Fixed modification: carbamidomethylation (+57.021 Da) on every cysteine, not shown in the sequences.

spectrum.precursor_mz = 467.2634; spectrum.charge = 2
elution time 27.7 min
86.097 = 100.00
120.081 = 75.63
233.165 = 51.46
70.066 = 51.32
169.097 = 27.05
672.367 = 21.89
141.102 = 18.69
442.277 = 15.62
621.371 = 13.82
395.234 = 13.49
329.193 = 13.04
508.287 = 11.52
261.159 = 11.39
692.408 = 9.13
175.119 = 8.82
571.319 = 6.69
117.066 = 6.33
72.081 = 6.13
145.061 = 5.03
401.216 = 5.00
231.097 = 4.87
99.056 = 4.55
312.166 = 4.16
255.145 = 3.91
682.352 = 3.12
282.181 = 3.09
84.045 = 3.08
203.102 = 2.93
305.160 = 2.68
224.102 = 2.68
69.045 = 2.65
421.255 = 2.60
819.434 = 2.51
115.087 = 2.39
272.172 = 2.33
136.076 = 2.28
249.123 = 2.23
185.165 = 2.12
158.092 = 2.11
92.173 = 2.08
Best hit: GSPALSVFR - good
PTMs: none
Theoretical neutral mass: 932.5080 Da
Precursor error: +4.6 ppm
Matched intensity: 68%
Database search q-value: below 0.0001
Source protein: Phosphoribosylformylglycinamidine synthase (purL, B6EH08)
Taxon: Aliivibrio salmonicida
Observed mass: 932.512 Da
Marked peaks:
mz,ion
175.12,y1
421.26,y3
508.29,y4
621.37,y5
692.41,y6
395.23,y7^2
145.06,b2
158.09,y1-NH3
305.16,y2-NH3
224.10,b3-H2O
117.07,a2
141.10,int PA-CO
169.10,int PA
282.18,int PAL
70.07,imm P
72.08,imm V
86.10,imm L/I
120.08,imm F
Apparently also in the isolation window: LFTELGPR, charge 2, m/z 466.76; its peaks: b2 261.16, y2 272.17, y3 329.19, y4 442.28, y5 571.32, y6 672.37, y7 819.43

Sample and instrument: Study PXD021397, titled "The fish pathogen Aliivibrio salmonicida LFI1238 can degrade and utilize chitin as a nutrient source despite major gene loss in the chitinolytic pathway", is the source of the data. The material is from Aliivibrio salmonicida LFI1238. The sample: strain: LFI1238; medium: minimal medium with 1% beta-chitin as sole carbon source; time: mid-exponential phase. Digestion of the proteins employed trypsin. The instrument was Q Exactive, and the fragmentation method was HCD.